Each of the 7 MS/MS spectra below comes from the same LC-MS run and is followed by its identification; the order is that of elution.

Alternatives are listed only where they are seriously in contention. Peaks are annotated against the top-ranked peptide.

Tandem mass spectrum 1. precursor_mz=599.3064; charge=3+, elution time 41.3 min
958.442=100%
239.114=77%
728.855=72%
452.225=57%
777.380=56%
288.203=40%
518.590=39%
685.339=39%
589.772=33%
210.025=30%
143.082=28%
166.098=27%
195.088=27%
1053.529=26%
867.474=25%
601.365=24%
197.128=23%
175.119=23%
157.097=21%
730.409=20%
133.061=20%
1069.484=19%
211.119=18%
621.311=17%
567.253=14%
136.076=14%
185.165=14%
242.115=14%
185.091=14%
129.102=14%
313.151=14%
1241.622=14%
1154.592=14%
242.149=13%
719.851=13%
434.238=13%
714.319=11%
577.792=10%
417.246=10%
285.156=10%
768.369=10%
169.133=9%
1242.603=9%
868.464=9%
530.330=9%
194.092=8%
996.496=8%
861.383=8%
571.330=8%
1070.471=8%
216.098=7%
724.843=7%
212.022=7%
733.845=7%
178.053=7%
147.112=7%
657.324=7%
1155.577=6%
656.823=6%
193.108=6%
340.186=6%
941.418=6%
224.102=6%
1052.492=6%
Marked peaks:
y(1) +R	175.119
y(2) +L	288.203
y(3) +E	417.246
y(4) +L	530.330
y(5) +A	601.365
y(6) +E	730.409
y(7) +H	867.474
y(7)^2+	434.238
y(9) +GE	1053.529
y(10) +T	1154.592
y(10)^2+	577.792
y(11) +S	1241.622
y(11)^2+	621.311
y(12)^2+ +A	656.823
y(13)^2+ +G	685.339
y(14)^2+ +S	728.855
y(15)^2+ +P	777.380
y(15)^3+	518.590
b(2) +AA	143.082
b(3) +V	242.149
y(14)-18^2+	719.851
y(15)-18^2+	768.369
internal SGA	216.098
internal PSG-18	224.102
internal PSG	242.115
internal PSGA	313.151
y(12)^2+ iso1	657.324
Candidate: AAVPSGASTGEHEALELR via the M+1 peak
Reliability: 99%
Molecular formula: C75H123N23O28 | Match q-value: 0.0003

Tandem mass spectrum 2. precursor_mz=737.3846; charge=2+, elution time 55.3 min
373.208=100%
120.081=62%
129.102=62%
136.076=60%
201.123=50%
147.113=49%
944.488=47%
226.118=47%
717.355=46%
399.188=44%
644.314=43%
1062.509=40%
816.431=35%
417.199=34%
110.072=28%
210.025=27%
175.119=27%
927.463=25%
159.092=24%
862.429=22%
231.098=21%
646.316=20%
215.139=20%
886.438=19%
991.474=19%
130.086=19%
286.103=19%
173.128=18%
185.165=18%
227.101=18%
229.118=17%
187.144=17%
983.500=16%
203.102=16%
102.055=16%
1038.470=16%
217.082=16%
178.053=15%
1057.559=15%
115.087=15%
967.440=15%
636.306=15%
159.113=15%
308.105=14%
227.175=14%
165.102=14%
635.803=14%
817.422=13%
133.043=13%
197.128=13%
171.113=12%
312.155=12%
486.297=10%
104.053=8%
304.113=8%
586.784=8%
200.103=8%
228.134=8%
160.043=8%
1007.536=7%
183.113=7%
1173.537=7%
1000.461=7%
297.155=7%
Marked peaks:
y(1) +K	147.113
y(3) +PE	373.208
y(4) +L	486.297
y(5) +C[+57.0215]	646.316
y(6) +A	717.355
y(7) +V	816.431
y(8) +Q	944.488
y(9) +I	1057.559
b(2) +LS	201.123
b(4) +DT	417.199
y(1)-18	129.102
y(1)-17	130.086
y(8)-17	927.463
b(2)-18	183.113
b(4)-18	399.188
a(2)	173.128
internal SDT-18	286.103
internal SDT	304.113
immonium E	102.055
immonium C(cam)	133.043
Candidate: LSDTIQVAC[+57.0215]LPEK
Reliability: 99%
Molecular formula: C63H108N16O22S | Precursor mass error: +0.1 ppm | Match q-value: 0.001 | Peptide ends: one end was not made by the enzyme

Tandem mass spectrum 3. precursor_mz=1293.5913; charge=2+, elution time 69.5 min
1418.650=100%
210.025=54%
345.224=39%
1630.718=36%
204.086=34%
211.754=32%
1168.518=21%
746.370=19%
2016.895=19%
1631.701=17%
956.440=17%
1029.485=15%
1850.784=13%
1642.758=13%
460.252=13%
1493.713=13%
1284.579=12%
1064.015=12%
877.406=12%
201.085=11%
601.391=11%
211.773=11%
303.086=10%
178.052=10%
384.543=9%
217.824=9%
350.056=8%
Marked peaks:
y(3) +GIR	345.224
y(4) +N[+0.9840]	460.252
y(7) +ASQ	746.370
y(10) +PAD	1029.485
y(13) +PEY	1418.650
y(15) +PD	1630.718
y(19)	2016.895
b(8)	956.440
b(10) +PD	1168.518
precursor-18^2+	1284.579
Candidate: KYMFPMGTPDPEYPADASQN[+0.9840]GIR
Reliability: 90%
Molecular formula: C114H168N28O37S2 | Precursor mass error: +4.4 ppm | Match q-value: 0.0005

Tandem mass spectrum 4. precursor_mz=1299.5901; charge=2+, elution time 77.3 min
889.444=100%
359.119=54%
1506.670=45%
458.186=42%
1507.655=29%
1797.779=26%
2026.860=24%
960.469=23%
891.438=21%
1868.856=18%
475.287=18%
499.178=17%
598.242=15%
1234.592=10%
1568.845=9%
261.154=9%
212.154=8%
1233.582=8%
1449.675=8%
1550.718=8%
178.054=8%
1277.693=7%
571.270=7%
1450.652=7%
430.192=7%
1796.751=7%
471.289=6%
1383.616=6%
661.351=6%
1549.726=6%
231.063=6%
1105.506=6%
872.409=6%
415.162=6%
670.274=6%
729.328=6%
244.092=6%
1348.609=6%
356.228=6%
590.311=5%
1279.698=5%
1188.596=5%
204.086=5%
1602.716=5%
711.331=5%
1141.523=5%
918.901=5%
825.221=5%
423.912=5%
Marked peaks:
y(2) +NK	261.154
y(4) +TL	475.287
y(5) +D	590.311
y(6) +A	661.351
y(8) +PM	889.444
y(9) +A	960.469
y(11) +C[+57.0215]L	1233.582
y(12) +N[+0.9840]	1348.609
y(13) +T	1449.675
y(14) +T	1550.718
y(16) +SC[+57.0215]	1797.779
y(19) +SAA	2026.860
b(2) +DD	231.063
b(3) +Q	359.119
b(4) +V	458.186
b(5) +I	571.270
b(7) +SA	729.328
y(3)-18	356.228
y(8)-17	872.409
b(7)-18	711.331
a(4)	430.192
internal DQ	244.092
internal PMAD	415.162
y(11) iso1	1234.592
Candidate: DDQVISAASC[+57.0215]TTN[+0.9840]C[+57.0215]LAPMADTLNK via the M+1 peak
Reliability: 90%
Molecular formula: C104H173N29O42S3

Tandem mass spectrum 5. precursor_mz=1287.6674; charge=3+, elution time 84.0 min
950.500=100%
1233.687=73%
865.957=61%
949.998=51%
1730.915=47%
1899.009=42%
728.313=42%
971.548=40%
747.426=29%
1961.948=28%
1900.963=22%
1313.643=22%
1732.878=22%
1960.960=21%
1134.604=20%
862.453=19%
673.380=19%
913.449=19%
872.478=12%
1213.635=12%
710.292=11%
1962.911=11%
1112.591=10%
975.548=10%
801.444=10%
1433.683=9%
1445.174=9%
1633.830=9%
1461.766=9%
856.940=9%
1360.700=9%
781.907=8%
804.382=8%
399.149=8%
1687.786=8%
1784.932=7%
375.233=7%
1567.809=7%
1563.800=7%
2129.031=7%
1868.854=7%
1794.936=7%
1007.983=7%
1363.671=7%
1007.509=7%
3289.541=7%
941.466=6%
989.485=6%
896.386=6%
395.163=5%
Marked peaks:
y(3) +LSR	375.233
y(7)	747.426
y(8) +D	862.453
y(9) +L	975.548
y(10) +H	1112.591
y(11) +T	1213.635
y(12) +F	1360.700
y(13) +T	1461.766
y(14)^2+ +T	781.907
y(15) +A	1633.830
y(16) +P	1730.915
y(16)^2+	865.957
y(18) +PA	1899.009
y(18)^2+	949.998
y(19)^2+ +D	1007.509
y(25)^2+	1313.643
b(7)	673.380
b(8) +Q	801.444
b(9) +A	872.478
b(10) +V	971.548
b(11) +Y	1134.604
b(12) +V	1233.687
b(19)	1960.960
b(21) +PA	2129.031
y(16)-18^2+	856.940
y(17)-17	1784.932
y(18)-17^2+	941.466
b(28)-18^2+	1433.683
internal PADD	399.149
y(18)^2+ iso1	950.500
b(19) iso1	1961.948
Candidate: KGSITSVQAVYVPADDLTDPAPATTFTHLDATTVLSR via the M+2 peak
Reliability: 99%
Molecular formula: C170H272N44O58 | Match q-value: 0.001

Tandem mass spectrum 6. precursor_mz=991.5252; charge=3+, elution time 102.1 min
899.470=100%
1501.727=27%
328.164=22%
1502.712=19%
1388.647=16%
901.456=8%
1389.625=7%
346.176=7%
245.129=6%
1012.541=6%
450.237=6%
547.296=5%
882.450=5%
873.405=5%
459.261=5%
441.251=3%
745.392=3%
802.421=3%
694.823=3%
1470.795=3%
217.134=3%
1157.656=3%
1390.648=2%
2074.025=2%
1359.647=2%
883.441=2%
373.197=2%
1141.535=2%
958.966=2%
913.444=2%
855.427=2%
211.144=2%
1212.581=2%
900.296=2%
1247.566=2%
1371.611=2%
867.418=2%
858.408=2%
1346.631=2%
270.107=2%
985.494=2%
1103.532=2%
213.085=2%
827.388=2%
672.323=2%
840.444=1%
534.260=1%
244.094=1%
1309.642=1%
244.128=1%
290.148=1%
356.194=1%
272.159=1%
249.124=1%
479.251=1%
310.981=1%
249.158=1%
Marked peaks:
y(4)	547.296
y(6) +PT	745.392
y(6)^2+	373.197
y(7) +G	802.421
y(8) +P	899.470
y(8)^2+	450.237
y(9) +I	1012.541
y(13)	1470.795
b(3) +AAF	290.148
b(13)	1388.647
b(13)^2+	694.823
b(14) +I	1501.727
y(8)-17	882.450
b(13)-17	1371.611
precursor-17^3+	985.494
internal IP	211.144
internal PF-28	217.134
internal PF	245.129
internal FT	249.124
internal PFT-18	328.164
internal PFT	346.176
internal AGNL	356.194
internal IPFT	459.261
Candidate: AAFAGNLDEIRDDIPFTLIPGPTPQFR via the M+1 peak
Reliability: 90%
Molecular formula: C136H207N35O40 | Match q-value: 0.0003

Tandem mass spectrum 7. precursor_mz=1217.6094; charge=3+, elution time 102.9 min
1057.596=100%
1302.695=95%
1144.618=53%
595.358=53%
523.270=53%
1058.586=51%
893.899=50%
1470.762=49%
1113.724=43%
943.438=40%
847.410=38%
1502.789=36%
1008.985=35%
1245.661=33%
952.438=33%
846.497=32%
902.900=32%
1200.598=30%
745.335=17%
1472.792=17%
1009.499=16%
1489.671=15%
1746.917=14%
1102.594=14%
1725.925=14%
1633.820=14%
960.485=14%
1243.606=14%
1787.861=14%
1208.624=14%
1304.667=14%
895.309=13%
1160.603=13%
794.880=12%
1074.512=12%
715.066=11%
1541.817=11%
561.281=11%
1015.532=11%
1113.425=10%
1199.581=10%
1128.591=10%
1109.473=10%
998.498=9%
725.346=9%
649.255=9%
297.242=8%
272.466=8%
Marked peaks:
y(5)	523.270
y(8) +PLI	846.497
y(10) +PN	1057.596
y(11) +S	1144.618
y(12) +T	1245.661
y(13) +G	1302.695
y(15) +SL	1502.789
y(16) +M	1633.820
y(17) +I	1746.917
b(5)	595.358
b(11)	1243.606
b(13) +MD	1489.671
b(13)^2+	745.335
b(14)^2+ +V	794.880
b(16)^2+ +DT	902.900
b(17)^2+ +V	952.438
b(18)^2+ +I	1008.985
b(19)^2+ +M	1074.512
b(16)-18^2+	893.899
b(17)-18^2+	943.438
Candidate: RPVEIPGSEYDMDVDTVIMSLGTSPNPLISSTTK via the M+1 peak
Reliability: 90%
Molecular formula: C157H257N39O56S2 | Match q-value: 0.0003

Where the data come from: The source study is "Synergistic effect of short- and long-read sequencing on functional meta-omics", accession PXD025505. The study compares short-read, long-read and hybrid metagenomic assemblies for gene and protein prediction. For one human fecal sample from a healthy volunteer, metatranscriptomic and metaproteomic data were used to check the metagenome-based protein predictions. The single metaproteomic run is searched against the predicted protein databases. Sample conditions: organism: human gut metagenome; material: feces; clinical group: healthy; extract: protein fraction from sequential DNA/RNA/protein extraction, in-gel tryptic digest. Digested with trypsin. The experiment used Q Exactive HF as its mass spectrometer.